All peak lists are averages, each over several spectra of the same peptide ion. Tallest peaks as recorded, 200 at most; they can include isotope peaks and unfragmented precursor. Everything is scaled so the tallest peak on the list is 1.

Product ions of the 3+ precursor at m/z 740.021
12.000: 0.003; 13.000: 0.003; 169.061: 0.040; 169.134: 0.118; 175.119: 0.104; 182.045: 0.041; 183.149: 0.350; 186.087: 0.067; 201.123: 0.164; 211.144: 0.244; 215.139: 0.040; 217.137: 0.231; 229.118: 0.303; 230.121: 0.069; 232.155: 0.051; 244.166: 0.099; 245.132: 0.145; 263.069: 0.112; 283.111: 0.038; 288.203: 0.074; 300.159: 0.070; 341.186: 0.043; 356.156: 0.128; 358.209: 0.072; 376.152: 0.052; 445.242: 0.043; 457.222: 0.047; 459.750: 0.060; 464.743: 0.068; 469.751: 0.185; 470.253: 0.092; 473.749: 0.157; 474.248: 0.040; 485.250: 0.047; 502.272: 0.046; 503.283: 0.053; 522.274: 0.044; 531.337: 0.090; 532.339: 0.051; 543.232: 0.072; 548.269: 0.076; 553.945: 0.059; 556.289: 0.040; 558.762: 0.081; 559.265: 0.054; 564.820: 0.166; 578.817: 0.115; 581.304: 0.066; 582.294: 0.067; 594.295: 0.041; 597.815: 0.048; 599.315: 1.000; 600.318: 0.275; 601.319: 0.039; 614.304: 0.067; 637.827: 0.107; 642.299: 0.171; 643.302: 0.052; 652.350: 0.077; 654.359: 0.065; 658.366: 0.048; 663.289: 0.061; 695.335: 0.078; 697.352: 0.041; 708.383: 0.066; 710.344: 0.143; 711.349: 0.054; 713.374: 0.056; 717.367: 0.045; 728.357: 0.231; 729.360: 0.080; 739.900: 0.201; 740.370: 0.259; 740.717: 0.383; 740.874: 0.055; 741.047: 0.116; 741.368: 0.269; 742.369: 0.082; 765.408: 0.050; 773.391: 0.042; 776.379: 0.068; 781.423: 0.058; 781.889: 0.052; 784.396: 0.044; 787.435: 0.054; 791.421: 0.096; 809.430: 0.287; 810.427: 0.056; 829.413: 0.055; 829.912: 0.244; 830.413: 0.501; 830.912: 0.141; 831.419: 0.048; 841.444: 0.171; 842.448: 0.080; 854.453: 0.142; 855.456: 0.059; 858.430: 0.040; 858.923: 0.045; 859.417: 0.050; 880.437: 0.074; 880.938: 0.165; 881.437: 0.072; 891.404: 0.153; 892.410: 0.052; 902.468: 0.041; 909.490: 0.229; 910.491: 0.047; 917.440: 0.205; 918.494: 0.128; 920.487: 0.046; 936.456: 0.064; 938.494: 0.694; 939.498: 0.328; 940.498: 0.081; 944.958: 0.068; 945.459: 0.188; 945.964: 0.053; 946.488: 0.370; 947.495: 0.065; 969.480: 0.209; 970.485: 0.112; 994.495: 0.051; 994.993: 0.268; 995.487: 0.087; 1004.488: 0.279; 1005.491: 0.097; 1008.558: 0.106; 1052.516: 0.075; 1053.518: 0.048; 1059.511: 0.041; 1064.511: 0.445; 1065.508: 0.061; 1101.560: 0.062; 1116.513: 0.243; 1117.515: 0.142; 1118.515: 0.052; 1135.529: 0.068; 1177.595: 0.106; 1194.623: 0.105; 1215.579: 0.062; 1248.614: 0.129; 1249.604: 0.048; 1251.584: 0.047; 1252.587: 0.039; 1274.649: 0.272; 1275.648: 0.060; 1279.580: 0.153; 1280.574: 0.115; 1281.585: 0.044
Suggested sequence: GQ(deam)YGHVVIDM(ox)YPLEPGSNPK
Confidence: confident, 99%
Molecular formula: C99H148N24O32S
Calculated monoisotopic mass: 2217.0412 Da
Protein: Elongation factor G (fusA, P0A6M8)
Species: Escherichia coli
Ion assignments: y6 (599.315); y9 (938.494); y9 isotope (939.498); y6 isotope (600.318); y7 (728.357); y9^2 (469.751); y8 (841.444); y7-H2O (710.344); int(PGSN) (356.156); y2 (244.166); y9^2 isotope (470.253); y9 2nd isotope (940.498); y8 isotope (842.448); y7 isotope (729.360); y3 (358.209); y6^2 (300.159); y6-NH3 (582.294); y6-H2O (581.304); y10 (1101.560); y15-NH3^2 (829.413); y7-H2O isotope (711.349); int(IDM(ox)) (376.152); int(YGHV) (457.222); y9-H2O (920.487); y3-NH3 (341.186); y4 (445.242); b2-H2O (169.061); y6 2nd isotope (601.319)

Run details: Origin (species): Escherichia coli. Fragmentation | HCD.